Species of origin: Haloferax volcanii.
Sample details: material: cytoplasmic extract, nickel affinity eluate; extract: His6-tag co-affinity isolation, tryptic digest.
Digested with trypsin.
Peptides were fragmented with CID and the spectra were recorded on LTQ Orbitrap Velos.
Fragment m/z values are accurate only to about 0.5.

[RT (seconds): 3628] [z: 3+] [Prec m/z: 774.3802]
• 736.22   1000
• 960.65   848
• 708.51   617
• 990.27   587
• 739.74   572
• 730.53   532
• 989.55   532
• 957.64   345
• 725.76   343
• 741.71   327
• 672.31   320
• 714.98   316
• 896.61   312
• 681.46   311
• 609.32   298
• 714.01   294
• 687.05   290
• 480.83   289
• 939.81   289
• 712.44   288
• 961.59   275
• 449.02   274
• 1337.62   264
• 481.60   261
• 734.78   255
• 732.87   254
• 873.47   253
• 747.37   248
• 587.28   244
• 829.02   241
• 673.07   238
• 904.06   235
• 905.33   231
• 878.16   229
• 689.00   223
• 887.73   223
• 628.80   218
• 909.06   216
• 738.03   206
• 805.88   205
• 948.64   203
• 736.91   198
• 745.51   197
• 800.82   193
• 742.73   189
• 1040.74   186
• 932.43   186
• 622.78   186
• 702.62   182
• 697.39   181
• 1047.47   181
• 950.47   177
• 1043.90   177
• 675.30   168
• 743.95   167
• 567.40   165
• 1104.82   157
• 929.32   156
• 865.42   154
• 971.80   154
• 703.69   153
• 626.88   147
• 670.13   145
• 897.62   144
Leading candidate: DTKGIGRGFGLDGSPEM[Oxidation]VQNAR, fairly high, 90%
Formula: C96H157N31O34S
Calculated monoisotopic mass: 2320.1230 Da
Precursor mass error: -1.8 ppm
Share of listed intensity explained: 20%
Order taken from the database: T2-I5, G6-D12, P15-M17, V18-R22
Annotation: y5 = 587.28, b12++ = 609.32, b14++ = 681.46, y21+++ = 736.22, y17++ = 904.06, y8 = 960.65, y8 isotope = 961.59, y9 = 1047.47, y10 = 1104.82